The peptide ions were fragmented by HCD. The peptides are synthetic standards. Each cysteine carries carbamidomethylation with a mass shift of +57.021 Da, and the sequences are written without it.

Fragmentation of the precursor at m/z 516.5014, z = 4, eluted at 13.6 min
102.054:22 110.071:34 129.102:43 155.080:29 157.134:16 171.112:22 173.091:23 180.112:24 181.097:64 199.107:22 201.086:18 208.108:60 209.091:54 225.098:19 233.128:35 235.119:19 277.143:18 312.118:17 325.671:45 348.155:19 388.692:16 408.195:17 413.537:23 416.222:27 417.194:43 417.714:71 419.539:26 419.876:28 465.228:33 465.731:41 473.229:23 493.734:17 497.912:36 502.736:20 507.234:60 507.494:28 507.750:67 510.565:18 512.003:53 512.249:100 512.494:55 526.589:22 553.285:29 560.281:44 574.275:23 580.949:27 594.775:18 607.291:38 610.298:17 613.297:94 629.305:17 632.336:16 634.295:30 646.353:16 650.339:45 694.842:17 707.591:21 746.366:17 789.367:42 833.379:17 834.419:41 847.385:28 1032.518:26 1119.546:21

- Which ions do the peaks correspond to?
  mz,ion
416.222,y(4)
553.285,y(5) +H
277.143,y(5)²⁺
650.339,y(6) +P
325.671,y(6)²⁺
834.419,y(8) +PS
417.714,y(8)²⁺
1032.518,y(10) +PT
1119.546,y(11) +S
560.281,y(11)²⁺
419.539,y(12)³⁺ +H
465.228,y(13)³⁺ +H
789.367,y(15)²⁺ +SP
526.589,y(15)³⁺
580.949,y(16)³⁺ +Y
613.297,y(17)³⁺ +P
632.336,y(6)-H2O
507.750,y(10)-H2O²⁺
208.108,b(2)-H2O
209.091,b(2)-NH3
507.234,b(9)-H2O²⁺
512.003,precursor-H2O⁴⁺
512.249,precursor-NH3⁴⁺
171.112,int PT-CO
181.097,int PT-H2O
199.107,int PT
225.098,int HS
235.119,int PH
348.155,int PYS
110.071,immonium H
419.876,y(12)³⁺ M+1

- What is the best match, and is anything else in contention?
  QPPYSPHHSPTPSPHGSPR
Confidence: 99%
Alternative assignments: nothing close

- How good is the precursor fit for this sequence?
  -0.2 ppm, based on a calculated m/z of 516.5015.

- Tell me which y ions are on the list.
  y4, y5, y6, y8, y10, y11, y12, y13, y15, y16 and y17.

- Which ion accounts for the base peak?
  m/z 512.249 is precursor-NH3⁴⁺: the whole peptide after loss of ammonia.